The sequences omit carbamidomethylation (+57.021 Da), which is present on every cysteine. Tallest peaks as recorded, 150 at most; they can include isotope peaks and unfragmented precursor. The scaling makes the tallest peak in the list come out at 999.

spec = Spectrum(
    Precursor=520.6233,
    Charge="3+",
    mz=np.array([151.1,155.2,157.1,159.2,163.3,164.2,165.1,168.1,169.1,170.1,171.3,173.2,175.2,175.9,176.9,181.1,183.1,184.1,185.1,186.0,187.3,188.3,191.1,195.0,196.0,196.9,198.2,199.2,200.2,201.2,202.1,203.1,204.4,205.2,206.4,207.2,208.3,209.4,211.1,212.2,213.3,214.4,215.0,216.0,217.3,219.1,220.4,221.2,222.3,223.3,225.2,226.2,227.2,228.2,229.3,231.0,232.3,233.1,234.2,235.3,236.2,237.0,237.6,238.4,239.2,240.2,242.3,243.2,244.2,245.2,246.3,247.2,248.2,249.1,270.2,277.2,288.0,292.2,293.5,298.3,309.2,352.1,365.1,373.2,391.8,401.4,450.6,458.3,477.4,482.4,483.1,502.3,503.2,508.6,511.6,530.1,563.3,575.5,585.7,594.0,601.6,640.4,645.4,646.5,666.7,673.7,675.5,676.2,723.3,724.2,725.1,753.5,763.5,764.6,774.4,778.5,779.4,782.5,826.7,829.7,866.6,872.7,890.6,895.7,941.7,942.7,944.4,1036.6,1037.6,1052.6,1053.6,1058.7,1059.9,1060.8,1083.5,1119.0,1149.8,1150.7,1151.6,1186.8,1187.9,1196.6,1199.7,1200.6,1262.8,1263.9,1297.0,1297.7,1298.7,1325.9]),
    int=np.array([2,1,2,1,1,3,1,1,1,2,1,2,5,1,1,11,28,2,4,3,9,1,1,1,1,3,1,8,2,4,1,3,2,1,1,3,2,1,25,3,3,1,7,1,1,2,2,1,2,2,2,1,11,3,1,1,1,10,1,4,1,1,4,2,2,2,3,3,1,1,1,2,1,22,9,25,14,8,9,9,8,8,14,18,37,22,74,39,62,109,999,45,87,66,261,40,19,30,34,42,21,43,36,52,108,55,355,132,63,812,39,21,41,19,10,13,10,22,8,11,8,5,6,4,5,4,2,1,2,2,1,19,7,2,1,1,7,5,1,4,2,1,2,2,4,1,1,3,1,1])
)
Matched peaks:
* 482.4 = y4
* 645.4 = y5 +Y
* 782.5 = y6 +H
* 391.8 = y6^2
* 530.1 = y8^2 +YL
* 594.0 = y9^2 +Q
* 675.5 = y10^2 +Y
* 450.6 = y10^3
* 724.2 = y11^2 +P
* 483.1 = y11^3
* 211.1 = b2 +LP
* 502.3 = b4 +YQ
* 458.3 = b7^2 +YLH
* 575.5 = b9^2 +YA
* 183.1 = a2
* 666.7 = y10-H2O^2 or y10-NH3^2
Proposed sequence: LPYQYLHYALFK[Label:2H(4)], probability 99%
Modified residues: a SILAC label on K12
Molecular formula: C79H106[2H]4N16O17
Mass error: -0.3 ppm
Protein's organism: Homo sapiens
Measured neutral mass: 1558.848 Da
Stretches of unproven order: Y5-L6, L10-K12

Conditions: This one is from Homo sapiens. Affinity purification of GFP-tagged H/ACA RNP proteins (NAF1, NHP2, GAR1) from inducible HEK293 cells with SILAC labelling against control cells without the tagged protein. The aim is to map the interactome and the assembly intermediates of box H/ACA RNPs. Protein digestion was performed with trypsin. The mass spectrometer used for acquisition was LTQ Orbitrap Elite. The fragment scans are low resolution (about ±0.5 m/z).